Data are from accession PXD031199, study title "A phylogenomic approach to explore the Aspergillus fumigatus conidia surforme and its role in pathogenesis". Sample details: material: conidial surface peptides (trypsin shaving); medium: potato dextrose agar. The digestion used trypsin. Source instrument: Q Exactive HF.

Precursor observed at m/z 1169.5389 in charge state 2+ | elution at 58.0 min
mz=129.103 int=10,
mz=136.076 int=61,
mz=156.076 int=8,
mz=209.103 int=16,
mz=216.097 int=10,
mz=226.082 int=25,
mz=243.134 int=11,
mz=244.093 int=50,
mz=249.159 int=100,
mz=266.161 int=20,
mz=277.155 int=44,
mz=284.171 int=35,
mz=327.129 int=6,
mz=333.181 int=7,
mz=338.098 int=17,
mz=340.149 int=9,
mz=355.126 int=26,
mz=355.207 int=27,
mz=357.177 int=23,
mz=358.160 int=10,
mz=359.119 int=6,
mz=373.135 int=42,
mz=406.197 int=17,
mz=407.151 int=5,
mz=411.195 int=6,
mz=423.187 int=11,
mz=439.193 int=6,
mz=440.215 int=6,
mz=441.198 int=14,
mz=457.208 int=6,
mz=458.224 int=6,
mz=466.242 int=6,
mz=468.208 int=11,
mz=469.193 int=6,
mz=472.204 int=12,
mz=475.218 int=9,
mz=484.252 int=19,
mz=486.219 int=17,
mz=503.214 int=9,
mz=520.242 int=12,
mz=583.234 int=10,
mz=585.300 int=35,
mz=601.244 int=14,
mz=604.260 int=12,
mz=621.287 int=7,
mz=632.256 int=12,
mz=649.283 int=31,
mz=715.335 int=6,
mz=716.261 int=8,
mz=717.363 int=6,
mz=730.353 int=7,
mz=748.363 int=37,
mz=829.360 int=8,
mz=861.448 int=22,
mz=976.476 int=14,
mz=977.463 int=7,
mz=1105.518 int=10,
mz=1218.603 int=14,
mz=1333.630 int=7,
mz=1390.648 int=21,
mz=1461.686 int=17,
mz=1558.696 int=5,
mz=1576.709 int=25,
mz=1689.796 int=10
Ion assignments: 284.171 y2 +HK, 355.207 y3 +A, 484.252 y4 +E, 585.300 y5 +T, 748.363 y6 +Y, 861.448 y7 +I, 976.476 y8 +D, 1105.518 y9 +E, 1218.603 y10 +L, 1333.630 y11 +D, 1390.648 y12 +G, 1461.686 y13 +A, 1576.709 y14 +D, 1689.796 y15 +I, 277.155 b2 +YI, 406.197 b3 +E, 520.242 b4 +N, 649.283 b5 +E, 129.103 y1-H2O, 266.161 y2-H2O, 466.242 y4-H2O, 730.353 y6-H2O, 1558.696 y14-H2O, 503.214 b4-NH3, 632.256 b5-NH3, 249.159 a2, 621.287 a5, 209.103 int. AH, 216.097 int. EN-CO, 226.082 int. EN-H2O, 243.134 int. IE, 244.093 int. EN, 340.149 int. EID-H2O, 355.126 int. ENE-H2O, 357.177 int. IEN, 358.160 int. EID, 359.119 int. DAGD, 373.135 int. ENE, 439.193 int. TEAH, 472.204 int. NEID, 486.219 int. IENE, 136.076 Imm-Y
Potential peptides:
* YIENEIDAGDLEDIYTEAHK 99%
PTMs: none; Monoisotopic mass: 2337.0649 Da; Precursor error: -0.7 ppm; Explained intensity: 83%; Bonds covered: 17 of 19; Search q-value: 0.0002; Observed mass: 2337.063 Da; Residues the ladder does not order: Y1-I2, H19-K20